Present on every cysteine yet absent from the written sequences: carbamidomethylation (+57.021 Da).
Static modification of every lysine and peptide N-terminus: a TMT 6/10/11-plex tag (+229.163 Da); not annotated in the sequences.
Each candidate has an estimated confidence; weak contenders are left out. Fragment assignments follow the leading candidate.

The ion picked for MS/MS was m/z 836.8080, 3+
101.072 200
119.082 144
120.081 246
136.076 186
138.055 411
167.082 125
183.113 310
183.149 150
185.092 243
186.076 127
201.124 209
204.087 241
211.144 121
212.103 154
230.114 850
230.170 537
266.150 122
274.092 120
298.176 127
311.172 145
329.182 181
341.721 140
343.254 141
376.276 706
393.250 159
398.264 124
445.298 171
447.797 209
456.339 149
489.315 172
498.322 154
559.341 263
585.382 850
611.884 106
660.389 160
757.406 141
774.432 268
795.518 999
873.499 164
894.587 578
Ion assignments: 376.28 y1 +K; 343.25 b1 +L; 456.34 b2 +L; 585.38 b3 +E; 795.52 b5 +PL; 894.59 b6 +V; 445.30 y2-H3PO4; 559.34 y3-H3PO4; 660.39 y4-H3PO4; 774.43 y5-H3PO4; 873.50 y6-H3PO4; 183.11 internal VT-H2O; 183.15 internal PL-CO; 201.12 internal VT; 211.14 internal PL; 212.10 internal TQ-H2O; 230.11 internal TQ; 311.17 internal VTQ-H2O; 329.18 internal VTQ; 101.07 immonium Q; 230.17 tag ion
Candidate peptides: {"LLEPLVTQVTTLVNTNS[+79.9663]K": "98%"}
Modified residues: phosphorylation on S17; Formula: C103[13C]8H193N24[15N]2O36P; Calculated monoisotopic mass: 2507.4018 Da; Share of listed intensity explained: 69%; Bond coverage: 6 of 17; Protein's organism: Homo sapiens; Observed mass: 2507.402 Da

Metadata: The origin of the sample is Homo sapiens. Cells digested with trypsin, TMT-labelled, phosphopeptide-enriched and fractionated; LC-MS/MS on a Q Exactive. Experimental condition: strain: MCF-7; material: cells; mixed conditions: estrogen; estrogen plus rapamycin. The instrument was Q Exactive.